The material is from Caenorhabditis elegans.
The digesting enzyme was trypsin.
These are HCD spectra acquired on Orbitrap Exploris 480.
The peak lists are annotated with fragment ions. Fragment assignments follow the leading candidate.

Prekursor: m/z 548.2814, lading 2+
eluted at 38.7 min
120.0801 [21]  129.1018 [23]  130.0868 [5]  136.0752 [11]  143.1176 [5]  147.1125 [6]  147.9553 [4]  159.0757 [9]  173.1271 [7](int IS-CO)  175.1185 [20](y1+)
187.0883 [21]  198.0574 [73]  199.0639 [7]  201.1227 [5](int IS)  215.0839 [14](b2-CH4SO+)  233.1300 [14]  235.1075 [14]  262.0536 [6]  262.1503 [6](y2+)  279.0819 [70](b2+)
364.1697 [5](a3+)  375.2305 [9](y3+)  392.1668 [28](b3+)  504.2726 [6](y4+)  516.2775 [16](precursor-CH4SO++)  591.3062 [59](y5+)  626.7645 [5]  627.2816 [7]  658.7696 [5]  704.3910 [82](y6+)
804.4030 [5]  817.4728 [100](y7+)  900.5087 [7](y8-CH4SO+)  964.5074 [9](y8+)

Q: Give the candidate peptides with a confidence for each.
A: MM[Oxidation]IISELSR
Confidence: 0.95

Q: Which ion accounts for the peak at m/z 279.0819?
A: The signal at m/z 279.0819 corresponds to b2+, namely the first 2 residues (MM), charge 1+.

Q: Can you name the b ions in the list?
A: b2 and b3.

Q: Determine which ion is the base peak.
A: The ion at m/z 817.4728 is y7+, corresponding to the last 7 residues (IISELSR), charge 1+.

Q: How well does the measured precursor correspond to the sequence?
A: The mass error is +1.7 ppm, as the calculated m/z is 548.2805.